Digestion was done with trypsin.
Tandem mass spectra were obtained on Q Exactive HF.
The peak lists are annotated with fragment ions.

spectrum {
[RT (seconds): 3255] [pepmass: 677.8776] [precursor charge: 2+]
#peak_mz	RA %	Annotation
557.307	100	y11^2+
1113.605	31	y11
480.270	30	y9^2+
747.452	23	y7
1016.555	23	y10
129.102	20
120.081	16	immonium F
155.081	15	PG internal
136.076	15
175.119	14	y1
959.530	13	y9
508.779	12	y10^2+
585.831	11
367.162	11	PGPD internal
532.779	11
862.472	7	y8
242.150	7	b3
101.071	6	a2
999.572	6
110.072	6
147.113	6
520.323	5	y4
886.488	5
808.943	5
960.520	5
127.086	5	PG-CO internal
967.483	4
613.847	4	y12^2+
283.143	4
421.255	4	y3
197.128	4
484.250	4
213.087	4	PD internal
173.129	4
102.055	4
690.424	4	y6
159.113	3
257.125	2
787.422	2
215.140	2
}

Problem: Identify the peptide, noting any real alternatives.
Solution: GAIPGPDGGLVFVR
Probability correct: 99%

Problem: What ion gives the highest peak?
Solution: The peak at m/z 557.307 belongs to y11^2+, i.e. the last 11 residues (PGPDGGLVFVR), charge 2+.

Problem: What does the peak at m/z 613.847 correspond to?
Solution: The ion at m/z 613.847 is y12^2+, corresponding to the last 12 residues (IPGPDGGLVFVR), charge 2+.

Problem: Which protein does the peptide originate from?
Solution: Large ribosomal subunit protein uL3 (rplC, Q0RRS1), residues 196 to 209.